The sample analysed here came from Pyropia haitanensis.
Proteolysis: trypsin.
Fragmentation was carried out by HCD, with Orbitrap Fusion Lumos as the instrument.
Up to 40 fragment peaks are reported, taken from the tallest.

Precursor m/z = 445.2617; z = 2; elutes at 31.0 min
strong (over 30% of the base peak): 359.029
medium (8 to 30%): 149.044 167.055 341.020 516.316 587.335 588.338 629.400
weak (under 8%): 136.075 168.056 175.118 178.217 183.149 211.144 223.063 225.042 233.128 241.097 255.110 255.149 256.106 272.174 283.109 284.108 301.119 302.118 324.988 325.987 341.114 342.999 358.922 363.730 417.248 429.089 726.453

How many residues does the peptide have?
7 residues long.

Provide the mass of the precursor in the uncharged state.
Neutral mass: 888.509 Da; formula: (m/z − 1.00728) × 2.

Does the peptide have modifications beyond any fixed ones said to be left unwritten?
Modifications to report: none.

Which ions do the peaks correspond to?
immonium Y (136.075); y1+ (175.118); a2+ (233.128); y6++ (363.730); y3+ (417.248); y4+ (516.316); y5+ (629.400); y6+ (726.453)

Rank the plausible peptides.
1. YPLVLER (prob. 98%)

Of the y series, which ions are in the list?
y1, y3, y4, y5 and y6.

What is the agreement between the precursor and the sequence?
Error +2.2 ppm vs. calculated m/z 445.2607.